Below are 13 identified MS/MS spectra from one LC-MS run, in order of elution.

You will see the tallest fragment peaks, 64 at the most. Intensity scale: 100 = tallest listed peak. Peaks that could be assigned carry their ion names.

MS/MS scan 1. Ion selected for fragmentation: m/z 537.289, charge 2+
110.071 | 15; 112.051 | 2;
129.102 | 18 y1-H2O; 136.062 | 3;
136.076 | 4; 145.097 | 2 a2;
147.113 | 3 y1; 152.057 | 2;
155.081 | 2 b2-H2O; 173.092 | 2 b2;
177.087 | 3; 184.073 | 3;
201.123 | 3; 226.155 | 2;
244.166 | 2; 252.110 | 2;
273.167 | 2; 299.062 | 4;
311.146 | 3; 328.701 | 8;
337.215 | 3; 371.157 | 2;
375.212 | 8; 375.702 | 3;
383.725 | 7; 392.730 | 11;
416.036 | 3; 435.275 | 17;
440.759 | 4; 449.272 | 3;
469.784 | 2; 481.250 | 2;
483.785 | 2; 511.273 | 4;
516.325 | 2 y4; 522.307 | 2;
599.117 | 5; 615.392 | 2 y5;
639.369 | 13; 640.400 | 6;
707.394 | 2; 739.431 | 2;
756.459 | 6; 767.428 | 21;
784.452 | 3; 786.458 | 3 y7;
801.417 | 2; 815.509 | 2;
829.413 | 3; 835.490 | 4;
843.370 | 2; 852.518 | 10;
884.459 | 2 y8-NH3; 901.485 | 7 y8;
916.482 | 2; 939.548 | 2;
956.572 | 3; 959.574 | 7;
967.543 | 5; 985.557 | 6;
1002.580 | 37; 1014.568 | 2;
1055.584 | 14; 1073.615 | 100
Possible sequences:
* ATDGNVVRNK: highly likely

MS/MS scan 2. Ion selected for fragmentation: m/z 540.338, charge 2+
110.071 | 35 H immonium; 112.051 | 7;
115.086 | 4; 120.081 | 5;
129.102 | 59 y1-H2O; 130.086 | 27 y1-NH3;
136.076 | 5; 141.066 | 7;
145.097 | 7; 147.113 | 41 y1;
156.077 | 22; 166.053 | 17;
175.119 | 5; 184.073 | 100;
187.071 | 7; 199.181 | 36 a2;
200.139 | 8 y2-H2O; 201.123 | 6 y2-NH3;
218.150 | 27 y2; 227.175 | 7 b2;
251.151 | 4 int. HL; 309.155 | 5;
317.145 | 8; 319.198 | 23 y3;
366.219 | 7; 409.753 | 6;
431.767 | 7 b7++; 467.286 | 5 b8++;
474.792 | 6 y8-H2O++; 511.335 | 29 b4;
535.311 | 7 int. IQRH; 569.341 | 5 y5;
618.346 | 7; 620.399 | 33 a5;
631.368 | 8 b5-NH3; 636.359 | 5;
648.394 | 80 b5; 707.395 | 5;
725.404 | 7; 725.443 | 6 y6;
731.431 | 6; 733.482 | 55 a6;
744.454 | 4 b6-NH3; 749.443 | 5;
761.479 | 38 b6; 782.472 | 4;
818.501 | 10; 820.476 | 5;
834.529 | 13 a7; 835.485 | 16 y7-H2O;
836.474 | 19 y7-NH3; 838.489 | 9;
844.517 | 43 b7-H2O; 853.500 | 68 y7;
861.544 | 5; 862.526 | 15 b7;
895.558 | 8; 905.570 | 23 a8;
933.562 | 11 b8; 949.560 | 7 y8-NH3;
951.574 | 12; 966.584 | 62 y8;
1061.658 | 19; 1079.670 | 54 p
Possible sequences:
* IIQRHLTAK: almost certain

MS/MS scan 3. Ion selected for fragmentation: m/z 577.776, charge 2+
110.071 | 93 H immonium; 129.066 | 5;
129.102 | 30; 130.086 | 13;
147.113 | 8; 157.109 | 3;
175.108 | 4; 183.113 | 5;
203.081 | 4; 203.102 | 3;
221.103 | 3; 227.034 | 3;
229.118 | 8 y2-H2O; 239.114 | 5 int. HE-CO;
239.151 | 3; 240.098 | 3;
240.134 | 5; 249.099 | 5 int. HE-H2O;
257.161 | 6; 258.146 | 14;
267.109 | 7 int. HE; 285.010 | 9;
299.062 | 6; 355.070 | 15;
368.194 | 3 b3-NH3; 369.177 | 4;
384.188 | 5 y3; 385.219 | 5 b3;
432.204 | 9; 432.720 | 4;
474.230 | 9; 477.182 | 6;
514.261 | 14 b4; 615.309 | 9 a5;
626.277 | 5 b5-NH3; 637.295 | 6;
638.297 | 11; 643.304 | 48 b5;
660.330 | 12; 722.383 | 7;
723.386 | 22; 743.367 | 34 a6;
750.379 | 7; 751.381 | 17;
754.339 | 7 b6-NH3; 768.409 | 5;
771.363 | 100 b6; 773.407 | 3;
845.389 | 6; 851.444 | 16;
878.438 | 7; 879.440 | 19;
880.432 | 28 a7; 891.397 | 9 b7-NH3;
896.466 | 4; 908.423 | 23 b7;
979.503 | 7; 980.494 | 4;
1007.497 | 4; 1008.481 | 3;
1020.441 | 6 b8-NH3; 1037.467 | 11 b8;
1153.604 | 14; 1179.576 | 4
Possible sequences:
* REVEEQHEV: almost certain
Likely also present: TTDRYIQQK, charge 2, m/z 576.80; its peaks: y1 at 147.113; b2 at 203.102; b4 at 474.230; b5 at 637.295; b6 at 750.379; b7 at 878.438

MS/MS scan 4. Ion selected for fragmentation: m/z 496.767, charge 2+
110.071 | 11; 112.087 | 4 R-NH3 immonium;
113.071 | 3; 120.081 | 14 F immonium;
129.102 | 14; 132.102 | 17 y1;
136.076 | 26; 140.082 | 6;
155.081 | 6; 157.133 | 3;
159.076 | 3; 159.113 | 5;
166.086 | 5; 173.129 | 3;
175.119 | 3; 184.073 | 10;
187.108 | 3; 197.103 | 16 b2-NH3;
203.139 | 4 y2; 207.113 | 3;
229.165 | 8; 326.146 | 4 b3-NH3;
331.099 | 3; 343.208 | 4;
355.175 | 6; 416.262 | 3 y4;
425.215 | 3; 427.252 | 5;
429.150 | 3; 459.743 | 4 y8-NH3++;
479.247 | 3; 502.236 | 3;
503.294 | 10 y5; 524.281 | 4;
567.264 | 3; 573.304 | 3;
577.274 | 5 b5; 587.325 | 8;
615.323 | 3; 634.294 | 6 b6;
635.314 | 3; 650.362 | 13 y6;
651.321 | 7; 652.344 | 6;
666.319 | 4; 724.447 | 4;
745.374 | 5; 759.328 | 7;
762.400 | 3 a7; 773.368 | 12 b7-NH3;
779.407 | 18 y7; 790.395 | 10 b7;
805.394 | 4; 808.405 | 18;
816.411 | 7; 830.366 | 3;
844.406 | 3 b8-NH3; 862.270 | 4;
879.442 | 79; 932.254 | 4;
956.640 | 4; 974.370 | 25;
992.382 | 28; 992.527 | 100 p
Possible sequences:
* GREFSGRAL: almost certain

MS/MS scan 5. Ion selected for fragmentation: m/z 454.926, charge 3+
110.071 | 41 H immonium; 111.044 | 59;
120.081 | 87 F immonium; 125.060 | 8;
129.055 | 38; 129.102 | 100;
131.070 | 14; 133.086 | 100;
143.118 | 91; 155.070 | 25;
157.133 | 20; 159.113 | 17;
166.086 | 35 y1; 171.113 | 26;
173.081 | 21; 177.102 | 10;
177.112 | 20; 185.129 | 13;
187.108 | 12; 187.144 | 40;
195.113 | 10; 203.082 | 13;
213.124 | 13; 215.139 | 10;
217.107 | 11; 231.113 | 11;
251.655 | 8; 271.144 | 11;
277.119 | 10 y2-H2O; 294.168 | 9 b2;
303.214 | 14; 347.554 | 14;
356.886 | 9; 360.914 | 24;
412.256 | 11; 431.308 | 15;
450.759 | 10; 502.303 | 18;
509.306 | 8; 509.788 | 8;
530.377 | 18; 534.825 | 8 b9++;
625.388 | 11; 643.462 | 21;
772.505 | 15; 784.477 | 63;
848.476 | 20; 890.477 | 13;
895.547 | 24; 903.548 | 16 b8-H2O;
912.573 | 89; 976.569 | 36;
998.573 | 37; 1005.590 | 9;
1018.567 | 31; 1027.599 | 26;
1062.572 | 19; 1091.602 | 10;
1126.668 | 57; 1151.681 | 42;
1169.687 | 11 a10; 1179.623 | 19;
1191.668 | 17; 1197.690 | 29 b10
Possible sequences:
* HRKSVKKGFEF: highly likely
Likely also present: KTIDMELVKRK, charge 3, m/z 454.27; its peaks: y2 at 303.214; y3 at 431.308; y4 at 530.377; y5 at 643.462; y6 at 772.505; y8 at 1018.567

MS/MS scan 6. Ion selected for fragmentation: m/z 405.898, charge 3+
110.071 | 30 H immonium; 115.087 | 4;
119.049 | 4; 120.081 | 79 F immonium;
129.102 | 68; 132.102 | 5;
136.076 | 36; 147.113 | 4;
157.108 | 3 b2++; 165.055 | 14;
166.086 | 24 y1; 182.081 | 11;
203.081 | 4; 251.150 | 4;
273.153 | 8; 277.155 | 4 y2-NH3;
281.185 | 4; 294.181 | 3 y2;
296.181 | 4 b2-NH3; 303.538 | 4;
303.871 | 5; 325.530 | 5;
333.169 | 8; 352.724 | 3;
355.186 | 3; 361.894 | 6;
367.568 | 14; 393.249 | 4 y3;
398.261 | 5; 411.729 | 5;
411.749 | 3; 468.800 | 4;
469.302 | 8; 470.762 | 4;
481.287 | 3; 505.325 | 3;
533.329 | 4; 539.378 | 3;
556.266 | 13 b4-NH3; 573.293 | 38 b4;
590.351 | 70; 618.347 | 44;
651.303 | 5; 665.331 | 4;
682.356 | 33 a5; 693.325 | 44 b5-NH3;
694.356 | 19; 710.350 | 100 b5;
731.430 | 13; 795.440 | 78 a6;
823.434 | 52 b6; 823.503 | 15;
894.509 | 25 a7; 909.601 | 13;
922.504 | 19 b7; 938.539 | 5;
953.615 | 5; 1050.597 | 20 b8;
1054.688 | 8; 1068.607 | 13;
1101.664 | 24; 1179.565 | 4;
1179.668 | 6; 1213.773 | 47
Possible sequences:
* RRMEHLVKF: almost certain

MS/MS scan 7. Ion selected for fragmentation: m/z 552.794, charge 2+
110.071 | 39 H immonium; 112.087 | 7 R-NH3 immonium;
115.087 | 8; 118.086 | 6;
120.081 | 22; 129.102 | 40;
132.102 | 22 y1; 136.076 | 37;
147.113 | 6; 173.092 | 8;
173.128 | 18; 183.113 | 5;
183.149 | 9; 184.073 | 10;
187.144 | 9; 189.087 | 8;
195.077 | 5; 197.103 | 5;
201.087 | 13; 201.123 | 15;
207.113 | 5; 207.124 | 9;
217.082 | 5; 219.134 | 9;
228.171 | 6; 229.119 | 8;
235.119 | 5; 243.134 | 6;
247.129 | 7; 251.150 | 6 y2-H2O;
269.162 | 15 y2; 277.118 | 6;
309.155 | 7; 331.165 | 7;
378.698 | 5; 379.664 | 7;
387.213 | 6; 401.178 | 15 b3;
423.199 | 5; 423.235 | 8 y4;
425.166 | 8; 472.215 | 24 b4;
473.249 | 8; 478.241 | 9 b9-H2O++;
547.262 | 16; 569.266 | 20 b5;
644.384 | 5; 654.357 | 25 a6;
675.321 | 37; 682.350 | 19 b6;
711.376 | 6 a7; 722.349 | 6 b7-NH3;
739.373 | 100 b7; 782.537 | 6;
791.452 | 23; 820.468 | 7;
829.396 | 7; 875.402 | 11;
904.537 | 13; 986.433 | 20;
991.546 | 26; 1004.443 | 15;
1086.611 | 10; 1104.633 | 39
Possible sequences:
* REDAPIGPHL: almost certain

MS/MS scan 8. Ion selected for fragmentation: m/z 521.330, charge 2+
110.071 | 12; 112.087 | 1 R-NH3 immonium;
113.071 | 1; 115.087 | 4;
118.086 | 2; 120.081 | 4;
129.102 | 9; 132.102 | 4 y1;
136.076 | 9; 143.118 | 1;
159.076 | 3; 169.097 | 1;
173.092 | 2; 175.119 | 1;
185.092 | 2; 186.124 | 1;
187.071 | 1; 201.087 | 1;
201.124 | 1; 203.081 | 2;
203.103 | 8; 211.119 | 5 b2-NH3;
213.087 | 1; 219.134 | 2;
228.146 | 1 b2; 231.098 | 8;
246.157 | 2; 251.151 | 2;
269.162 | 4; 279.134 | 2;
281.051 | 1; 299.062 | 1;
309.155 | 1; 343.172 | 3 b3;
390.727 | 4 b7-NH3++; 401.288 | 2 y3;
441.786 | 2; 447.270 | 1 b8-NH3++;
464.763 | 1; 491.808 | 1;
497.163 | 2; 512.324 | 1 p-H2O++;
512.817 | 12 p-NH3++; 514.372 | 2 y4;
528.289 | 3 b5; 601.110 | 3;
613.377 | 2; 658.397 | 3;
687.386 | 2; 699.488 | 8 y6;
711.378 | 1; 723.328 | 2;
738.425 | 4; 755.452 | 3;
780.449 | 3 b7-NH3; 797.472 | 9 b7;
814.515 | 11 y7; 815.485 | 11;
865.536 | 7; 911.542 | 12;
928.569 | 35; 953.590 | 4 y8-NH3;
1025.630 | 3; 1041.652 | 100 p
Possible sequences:
* ARDGKLRLL: almost certain

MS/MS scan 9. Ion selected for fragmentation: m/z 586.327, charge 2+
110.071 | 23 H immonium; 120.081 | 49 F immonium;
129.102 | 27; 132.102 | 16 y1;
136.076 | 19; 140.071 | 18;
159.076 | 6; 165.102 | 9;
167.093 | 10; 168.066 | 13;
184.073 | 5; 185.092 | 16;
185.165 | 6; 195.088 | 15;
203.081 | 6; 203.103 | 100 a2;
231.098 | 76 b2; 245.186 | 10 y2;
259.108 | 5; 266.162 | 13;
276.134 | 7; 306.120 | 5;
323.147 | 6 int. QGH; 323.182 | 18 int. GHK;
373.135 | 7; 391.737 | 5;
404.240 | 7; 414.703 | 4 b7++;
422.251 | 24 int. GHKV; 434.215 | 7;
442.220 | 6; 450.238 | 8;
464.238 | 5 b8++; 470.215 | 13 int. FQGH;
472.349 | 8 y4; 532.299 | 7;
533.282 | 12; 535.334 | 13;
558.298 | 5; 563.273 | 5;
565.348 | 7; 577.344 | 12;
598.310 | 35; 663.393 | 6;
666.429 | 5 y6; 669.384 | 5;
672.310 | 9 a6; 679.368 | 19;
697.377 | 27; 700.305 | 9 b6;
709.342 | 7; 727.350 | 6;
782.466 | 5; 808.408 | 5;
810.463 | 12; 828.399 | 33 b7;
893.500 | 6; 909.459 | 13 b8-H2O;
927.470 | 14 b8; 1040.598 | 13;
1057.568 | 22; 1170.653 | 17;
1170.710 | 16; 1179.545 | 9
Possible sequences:
* TEFQGHKVIL: almost certain

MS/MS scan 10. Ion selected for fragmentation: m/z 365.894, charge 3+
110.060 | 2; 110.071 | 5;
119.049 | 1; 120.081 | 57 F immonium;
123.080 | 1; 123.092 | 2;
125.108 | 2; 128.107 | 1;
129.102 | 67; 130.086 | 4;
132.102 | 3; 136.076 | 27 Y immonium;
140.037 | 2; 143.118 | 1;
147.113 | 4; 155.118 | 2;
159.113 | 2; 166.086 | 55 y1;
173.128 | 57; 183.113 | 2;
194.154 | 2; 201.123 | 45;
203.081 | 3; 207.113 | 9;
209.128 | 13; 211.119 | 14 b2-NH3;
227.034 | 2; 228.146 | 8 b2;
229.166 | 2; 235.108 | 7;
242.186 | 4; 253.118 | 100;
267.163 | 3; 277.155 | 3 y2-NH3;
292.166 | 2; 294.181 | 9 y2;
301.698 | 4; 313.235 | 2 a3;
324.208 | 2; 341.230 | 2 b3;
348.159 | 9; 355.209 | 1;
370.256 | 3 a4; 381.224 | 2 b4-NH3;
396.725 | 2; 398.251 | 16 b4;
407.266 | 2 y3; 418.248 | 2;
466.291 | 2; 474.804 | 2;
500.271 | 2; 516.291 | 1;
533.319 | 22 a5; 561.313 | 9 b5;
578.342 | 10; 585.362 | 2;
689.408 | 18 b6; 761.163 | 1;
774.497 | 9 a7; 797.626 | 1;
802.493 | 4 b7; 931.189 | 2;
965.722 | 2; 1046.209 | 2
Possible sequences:
* ARLGYKIKF: almost certain

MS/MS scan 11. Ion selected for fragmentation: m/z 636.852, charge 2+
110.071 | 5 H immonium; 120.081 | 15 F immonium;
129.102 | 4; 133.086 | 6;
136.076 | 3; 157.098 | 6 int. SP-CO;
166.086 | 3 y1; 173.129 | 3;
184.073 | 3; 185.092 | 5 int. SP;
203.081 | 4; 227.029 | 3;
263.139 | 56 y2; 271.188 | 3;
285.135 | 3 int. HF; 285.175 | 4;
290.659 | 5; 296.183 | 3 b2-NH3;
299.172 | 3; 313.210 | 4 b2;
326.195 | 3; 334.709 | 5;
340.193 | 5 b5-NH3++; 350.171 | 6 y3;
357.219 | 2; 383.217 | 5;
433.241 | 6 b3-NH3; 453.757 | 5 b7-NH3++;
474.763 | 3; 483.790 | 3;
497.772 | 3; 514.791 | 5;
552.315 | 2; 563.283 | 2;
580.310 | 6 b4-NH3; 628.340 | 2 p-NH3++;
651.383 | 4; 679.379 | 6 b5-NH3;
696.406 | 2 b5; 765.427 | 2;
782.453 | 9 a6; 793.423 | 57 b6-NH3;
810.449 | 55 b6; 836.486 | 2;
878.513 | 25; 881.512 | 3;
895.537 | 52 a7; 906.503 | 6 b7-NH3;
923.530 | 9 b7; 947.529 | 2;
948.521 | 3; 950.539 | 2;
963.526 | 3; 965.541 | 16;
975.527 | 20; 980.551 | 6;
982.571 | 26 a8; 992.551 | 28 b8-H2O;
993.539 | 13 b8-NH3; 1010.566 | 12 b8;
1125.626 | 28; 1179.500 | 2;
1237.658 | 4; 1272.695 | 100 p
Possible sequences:
* RRHFVNLSPF: almost certain

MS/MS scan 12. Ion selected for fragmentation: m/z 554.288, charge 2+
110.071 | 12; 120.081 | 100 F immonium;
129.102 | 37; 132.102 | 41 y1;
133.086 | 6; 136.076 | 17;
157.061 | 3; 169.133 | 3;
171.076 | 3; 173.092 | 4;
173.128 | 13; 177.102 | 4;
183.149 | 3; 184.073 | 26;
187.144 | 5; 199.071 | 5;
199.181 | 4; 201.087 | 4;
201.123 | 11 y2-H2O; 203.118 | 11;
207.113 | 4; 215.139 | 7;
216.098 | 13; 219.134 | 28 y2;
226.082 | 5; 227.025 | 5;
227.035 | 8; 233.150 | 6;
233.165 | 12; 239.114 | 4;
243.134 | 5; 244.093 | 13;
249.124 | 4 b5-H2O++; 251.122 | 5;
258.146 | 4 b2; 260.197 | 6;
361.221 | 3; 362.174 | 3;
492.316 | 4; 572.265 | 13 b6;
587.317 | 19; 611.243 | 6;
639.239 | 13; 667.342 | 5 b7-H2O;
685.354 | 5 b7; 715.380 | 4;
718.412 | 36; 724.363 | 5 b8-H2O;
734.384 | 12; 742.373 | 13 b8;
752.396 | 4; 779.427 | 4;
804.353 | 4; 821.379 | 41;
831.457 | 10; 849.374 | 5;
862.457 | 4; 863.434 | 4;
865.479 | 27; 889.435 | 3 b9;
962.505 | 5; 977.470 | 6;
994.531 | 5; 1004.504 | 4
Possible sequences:
* KEEGAGLGFSL: almost certain

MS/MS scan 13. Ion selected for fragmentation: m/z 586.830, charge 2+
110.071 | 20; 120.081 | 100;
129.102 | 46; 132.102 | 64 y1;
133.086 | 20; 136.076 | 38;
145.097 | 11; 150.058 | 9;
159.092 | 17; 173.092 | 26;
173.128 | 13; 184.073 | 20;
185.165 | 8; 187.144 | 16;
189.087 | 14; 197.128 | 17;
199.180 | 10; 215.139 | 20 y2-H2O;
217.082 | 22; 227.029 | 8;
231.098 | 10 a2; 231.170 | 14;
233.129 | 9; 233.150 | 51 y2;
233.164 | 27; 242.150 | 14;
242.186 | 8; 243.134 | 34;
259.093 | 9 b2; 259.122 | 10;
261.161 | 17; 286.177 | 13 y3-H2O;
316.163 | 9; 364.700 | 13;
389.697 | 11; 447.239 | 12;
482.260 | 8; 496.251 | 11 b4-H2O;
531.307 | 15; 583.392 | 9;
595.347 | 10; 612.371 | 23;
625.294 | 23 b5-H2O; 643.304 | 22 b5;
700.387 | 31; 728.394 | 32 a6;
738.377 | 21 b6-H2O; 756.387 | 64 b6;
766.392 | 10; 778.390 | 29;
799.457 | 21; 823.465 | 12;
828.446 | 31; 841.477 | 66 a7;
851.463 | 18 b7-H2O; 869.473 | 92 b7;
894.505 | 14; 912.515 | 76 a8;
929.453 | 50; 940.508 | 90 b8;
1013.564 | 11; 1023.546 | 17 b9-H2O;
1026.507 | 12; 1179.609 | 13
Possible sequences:
* EEVRELLATL: almost certain

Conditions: The sample was prepared from Homo sapiens. Experimental condition: material: lung tumor tissue; clinical group: non-small cell lung carcinoma; extract: MHC class I immunoprecipitation (W6/32), eluted peptides. Which protease was used? None; the peptides were measured undigested. The instrument was orbitrap.